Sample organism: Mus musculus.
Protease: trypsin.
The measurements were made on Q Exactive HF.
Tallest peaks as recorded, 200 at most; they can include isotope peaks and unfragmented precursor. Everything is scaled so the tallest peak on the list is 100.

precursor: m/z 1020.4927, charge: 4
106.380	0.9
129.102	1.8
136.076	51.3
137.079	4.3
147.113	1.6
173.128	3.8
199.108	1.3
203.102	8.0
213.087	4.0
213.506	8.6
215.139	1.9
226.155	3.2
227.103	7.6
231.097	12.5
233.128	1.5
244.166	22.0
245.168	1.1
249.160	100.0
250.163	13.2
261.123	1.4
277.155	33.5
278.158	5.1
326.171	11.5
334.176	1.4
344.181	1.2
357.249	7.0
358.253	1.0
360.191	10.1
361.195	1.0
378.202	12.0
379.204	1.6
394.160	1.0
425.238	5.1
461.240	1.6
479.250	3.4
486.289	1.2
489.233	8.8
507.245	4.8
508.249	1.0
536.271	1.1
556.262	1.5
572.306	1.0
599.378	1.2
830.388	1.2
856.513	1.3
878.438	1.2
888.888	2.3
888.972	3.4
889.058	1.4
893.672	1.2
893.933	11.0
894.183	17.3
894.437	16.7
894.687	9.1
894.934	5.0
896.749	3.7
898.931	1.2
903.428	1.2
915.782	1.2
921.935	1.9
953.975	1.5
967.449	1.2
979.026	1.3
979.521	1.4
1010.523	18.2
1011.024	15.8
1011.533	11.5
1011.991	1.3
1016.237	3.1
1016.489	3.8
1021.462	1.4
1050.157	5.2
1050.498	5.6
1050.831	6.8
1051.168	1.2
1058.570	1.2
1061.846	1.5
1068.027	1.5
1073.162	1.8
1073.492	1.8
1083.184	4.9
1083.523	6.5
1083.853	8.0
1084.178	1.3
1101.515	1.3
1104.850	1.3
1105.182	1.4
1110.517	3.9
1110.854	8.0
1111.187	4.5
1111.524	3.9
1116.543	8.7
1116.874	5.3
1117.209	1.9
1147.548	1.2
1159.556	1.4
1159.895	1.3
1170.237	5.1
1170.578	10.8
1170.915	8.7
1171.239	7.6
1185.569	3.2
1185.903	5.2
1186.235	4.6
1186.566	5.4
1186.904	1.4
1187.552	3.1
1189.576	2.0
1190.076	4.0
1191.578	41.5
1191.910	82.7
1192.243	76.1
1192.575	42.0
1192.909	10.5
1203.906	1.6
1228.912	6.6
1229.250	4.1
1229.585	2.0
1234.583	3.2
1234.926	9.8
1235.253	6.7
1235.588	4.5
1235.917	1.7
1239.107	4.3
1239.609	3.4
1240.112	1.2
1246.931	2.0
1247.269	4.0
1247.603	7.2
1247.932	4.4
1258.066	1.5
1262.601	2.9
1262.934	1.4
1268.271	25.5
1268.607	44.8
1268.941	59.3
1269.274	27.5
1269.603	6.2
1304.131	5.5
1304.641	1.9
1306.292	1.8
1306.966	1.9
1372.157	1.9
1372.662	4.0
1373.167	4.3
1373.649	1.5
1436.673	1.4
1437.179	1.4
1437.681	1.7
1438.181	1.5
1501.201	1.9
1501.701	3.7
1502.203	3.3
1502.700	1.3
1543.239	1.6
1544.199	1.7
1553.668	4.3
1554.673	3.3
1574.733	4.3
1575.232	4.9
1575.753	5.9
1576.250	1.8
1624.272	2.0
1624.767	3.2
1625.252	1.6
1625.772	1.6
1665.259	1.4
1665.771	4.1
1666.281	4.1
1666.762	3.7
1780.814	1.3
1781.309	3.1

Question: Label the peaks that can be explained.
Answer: y1 (147.113) | y2 (244.166) | y3 (357.249) | y4 (486.289) | y5 (599.378) | y7 (856.513) | y9 (1058.570) | y16^2 (953.975) | y17^2 (1010.523) | y18^2 (1068.027) | y20^2 (1189.576) | y21^2 (1239.107) | y23^2 (1372.157) | y24^2 (1436.673) | y25^2 (1501.201) | y26^2 (1574.733) | y26^3 (1050.157) | y27^2 (1624.272) | y27^3 (1083.184) | y30^3 (1191.578) | y31^3 (1234.583) | y32^3 (1268.271) | b2 (277.155) | b3 (378.202) | b4 (507.245) | y1-H2O (129.102) | y2-H2O (226.155) | b3-H2O (360.191) | b4-H2O (489.233) | a2 (249.160) | a4 (479.250) | precursor-NH3^4 (1016.237) | internal-EP-CO (199.108) | internal-TE-CO (203.102) | internal-TE-H2O (213.087) | internal-IT (215.139) | internal-EP (227.103) | internal-TE (231.097) | internal-PEV (326.171) | internal-ITE (344.181) | internal-PEVV (425.238) | internal-PEVVF (572.306) | immonium Y (136.076) | immonium Y iso1 (137.079) | y2 iso1 (245.168) | a2 iso1 (250.163) | b2 iso1 (278.158) | y3 iso1 (358.253) | b3-H2O iso1 (361.195) | b3 iso1 (379.204) | b4 iso1 (508.249) | y17^2 iso1 (1011.024) | y17^2 iso2 (1011.533) | precursor-NH3^4 iso1 (1016.489) | y26^3 iso1 (1050.498) | y26^3 iso2 (1050.831) | y26^3 iso3 (1051.168) | y27^3 iso1 (1083.523) | y27^3 iso2 (1083.853) | y27^3 iso3 (1084.178) | y20^2 iso1 (1190.076) | y30^3 iso1 (1191.910) | y30^3 iso2 (1192.243) | y30^3 iso3 (1192.575) | y31^3 iso1 (1234.926) | y31^3 iso2 (1235.253) | y31^3 iso3 (1235.588) | y21^2 iso1 (1239.609) | y21^2 iso2 (1240.112) | y32^3 iso1 (1268.607) | y32^3 iso2 (1268.941) | y32^3 iso3 (1269.274) | y23^2 iso1 (1372.662) | y23^2 iso2 (1373.167) | y24^2 iso1 (1437.179) | y24^2 iso2 (1437.681) | y24^2 iso3 (1438.181) | y25^2 iso1 (1501.701) | y25^2 iso2 (1502.203) | y25^2 iso3 (1502.700) | y26^2 iso1 (1575.232) | y27^2 iso1 (1624.767)

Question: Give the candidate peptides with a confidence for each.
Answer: YITEPEVVFEEHEVNEDIRPM[+15.9949]TAFESDKEIELPK (confidence 99%)

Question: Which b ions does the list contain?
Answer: b2, b3 and b4.

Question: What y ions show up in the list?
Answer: y1, y2, y3, y4, y5, y7, y9, y16, y17, y18, y20, y21, y23, y24, y25, y26, y27, y30, y31 and y32.

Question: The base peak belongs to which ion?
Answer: Ion a2 is the peak at m/z 249.160: the first 2 residues (YI), charge 1+, minus CO.

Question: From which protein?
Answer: G-rich sequence factor 1 (Grsf1, Q8C5Q4), residues 348 to 381.